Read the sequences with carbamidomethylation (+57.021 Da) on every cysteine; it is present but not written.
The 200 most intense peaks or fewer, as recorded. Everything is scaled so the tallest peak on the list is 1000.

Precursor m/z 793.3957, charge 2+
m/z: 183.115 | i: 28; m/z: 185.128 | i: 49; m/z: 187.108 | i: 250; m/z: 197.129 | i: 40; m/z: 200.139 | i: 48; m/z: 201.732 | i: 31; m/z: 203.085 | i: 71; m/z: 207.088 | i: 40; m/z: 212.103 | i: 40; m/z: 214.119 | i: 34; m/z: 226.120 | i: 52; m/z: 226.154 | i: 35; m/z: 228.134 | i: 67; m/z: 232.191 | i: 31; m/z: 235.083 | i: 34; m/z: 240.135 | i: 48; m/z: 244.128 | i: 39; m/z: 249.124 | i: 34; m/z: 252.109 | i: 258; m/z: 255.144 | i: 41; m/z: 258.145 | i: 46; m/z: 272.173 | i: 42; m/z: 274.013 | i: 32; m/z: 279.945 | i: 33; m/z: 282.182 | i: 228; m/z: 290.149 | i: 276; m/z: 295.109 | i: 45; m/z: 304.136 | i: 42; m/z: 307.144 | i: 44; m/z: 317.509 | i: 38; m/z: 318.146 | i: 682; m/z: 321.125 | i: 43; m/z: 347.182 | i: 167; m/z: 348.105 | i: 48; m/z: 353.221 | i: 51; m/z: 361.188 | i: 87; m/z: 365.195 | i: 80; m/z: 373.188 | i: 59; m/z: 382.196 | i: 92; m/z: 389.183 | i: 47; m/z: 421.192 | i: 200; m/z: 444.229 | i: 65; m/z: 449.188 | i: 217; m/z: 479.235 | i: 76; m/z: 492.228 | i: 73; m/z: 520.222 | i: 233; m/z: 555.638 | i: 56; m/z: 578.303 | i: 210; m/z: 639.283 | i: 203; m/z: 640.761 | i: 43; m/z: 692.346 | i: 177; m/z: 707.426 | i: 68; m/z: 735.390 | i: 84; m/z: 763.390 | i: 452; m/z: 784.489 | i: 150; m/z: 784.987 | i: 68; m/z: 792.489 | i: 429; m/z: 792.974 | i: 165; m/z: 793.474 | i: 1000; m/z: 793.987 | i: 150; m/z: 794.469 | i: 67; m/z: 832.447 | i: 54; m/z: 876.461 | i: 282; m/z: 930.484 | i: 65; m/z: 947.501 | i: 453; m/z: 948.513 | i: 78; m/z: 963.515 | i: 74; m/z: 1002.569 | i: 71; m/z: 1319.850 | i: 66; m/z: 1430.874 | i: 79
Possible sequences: {"HNINVNAIAPGYMAT": "confident"}
Modified residues: none; Elemental formula: C69H108N20O21S; Precursor mass error: +3.1 ppm; Matched intensity: 47%; Backbone bonds with an ion: 8 of 14; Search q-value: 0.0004; Residues whose order the peaks leave open: H1-N2, P10-T15
Assignments: 226.120 = int(APG); 235.083 = b2-NH3; 252.109 = b2; 282.182 = int(IAP); 304.136 = y3-H2O; 318.146 = int(PGY); 347.182 = b3-H2O; 365.195 = b3; 373.188 = b7-H2O++; 382.196 = b7++; 389.183 = int(APGY); 449.188 = int(PGYM); 479.235 = b4; 520.222 = int(PGYMA); 578.303 = b5; 639.283 = y6; 692.346 = b6; 735.390 = a7; 763.390 = b7; 876.461 = b8; 930.484 = b9-NH3; 947.501 = b9

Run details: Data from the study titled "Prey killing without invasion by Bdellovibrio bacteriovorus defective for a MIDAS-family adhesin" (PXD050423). Conditions of this sample: organism: Escherichia coli prey with Bdellovibrio bacteriovorus predator; strain: B. bacteriovorus HD100 Δbd0875 on E. coli S17-1; material: empty bdelloplasts enriched by Percoll gradient; genotype: predator deletion of bd0875 (MIDAS adhesin). Enzymatic digestion was performed using trypsin. Fragment spectra were generated by HCD and measured on Q Exactive.